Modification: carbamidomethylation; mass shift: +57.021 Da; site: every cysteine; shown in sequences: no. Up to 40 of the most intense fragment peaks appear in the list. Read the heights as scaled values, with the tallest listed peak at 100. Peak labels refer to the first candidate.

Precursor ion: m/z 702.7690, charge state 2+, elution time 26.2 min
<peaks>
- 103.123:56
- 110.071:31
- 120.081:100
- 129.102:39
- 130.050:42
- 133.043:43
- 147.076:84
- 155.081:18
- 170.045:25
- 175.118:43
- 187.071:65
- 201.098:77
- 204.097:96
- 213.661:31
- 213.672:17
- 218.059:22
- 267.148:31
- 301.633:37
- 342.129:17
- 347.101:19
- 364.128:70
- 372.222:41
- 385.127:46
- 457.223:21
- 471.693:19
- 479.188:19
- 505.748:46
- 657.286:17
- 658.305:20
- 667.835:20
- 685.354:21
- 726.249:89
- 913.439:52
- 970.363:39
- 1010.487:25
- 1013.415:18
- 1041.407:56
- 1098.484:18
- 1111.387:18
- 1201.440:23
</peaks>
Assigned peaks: 120.081 imm(F) | 204.097 y2 | 726.249 b6 | 147.076 y1 | 364.128 y3 | 187.071 y2-NH3 | 1041.407 b9 | 385.127 b3 | 133.043 imm(C(cam)) | 130.050 y1-NH3 | 970.363 b8 | 110.071 imm(H) | 1201.440 b10 | 218.059 int(CG) | 479.188 int(HPED) | 347.101 y3-NH3 | 1013.415 a9 | 657.286 int(PEDPFA) | 342.129 int(PED)
Ranking:
1) SCHPEDPFACGQ (very high)
Matched intensity: 57%
Taxon: Xenopus laevis
Residues whose order the peaks leave open: S1-H3, P4-D6, P7-F8

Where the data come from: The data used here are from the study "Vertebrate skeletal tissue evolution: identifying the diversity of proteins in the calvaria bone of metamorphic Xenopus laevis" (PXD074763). The sample under study is from Xenopus laevis. Conditions of this sample: material: calvaria bone (frontoparietal); time: stage NF60 (metamorphic tadpole). The peptides result from digestion with trypsin. The instrument was Q Exactive HF-X, and the fragmentation method was HCD.